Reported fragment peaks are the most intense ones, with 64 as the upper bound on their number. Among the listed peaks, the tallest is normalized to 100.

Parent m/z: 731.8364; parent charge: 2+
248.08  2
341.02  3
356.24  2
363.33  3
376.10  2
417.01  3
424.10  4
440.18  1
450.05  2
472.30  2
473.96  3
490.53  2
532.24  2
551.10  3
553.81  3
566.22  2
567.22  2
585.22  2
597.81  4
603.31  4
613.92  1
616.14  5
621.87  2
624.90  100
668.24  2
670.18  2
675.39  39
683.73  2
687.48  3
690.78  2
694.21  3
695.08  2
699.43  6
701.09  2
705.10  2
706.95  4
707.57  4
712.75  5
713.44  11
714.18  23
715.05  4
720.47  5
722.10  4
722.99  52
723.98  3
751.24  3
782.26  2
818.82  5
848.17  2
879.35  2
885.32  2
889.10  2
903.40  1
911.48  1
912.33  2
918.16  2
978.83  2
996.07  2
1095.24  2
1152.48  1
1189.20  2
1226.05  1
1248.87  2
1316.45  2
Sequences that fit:
1. [Acetyl]-ATPGSQQAETSDTK - very high
Formula: C58H95N17O27
Share of listed intensity explained: 57%
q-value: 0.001
Protein: Uncharacterized protein (KP509_02G031700, A0A8T2V4F6)
Ions assigned: 624.90: y12++, 722.99: p-H2O++, 675.39: y13++, 551.10: y5, 751.24: y7, 694.21: b7-H2O, 363.33: y3, 912.33: b9, 248.08: y2, 567.22: b6-NH3, 566.22: b6-H2O, 879.35: y8

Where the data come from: The sample was sourced from Ceratopteris richardii. Digestion of the proteins employed trypsin. The mass spectrometer used for acquisition was Orbitrap Fusion. The fragment scans are low resolution (about ±0.5 m/z).